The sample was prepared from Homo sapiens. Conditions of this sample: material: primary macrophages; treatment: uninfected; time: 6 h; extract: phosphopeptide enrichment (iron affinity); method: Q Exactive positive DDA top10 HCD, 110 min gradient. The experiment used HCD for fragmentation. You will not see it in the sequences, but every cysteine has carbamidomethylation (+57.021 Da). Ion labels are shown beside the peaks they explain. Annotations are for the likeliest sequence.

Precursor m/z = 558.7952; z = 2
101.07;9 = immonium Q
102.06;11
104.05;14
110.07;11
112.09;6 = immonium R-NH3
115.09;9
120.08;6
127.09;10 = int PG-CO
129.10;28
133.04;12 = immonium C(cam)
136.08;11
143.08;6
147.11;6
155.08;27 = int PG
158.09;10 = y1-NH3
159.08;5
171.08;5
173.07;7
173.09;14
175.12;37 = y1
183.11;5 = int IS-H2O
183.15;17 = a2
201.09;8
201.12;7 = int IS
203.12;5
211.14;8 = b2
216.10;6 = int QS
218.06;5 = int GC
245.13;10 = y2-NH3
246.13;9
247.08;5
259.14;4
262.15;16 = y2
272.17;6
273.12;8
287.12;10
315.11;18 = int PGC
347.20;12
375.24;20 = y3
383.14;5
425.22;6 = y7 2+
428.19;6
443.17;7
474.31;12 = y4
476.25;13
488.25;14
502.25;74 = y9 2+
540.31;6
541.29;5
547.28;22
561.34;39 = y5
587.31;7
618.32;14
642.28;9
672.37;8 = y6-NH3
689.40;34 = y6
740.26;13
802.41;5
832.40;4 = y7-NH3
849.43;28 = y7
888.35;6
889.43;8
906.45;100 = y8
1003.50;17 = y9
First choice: LPGCQSVISR
Probability: 0.99
Modified residues: only the fixed ones; Formula: C46H81N15O15S; Precursor error: +0.1 ppm; Share of listed intensity explained: 62%; Protein match: Persulfide dioxygenase ETHE1, mitochondrial (ETHE1, O95571); Protein positions: 95-104; Order not shown by the fragments: none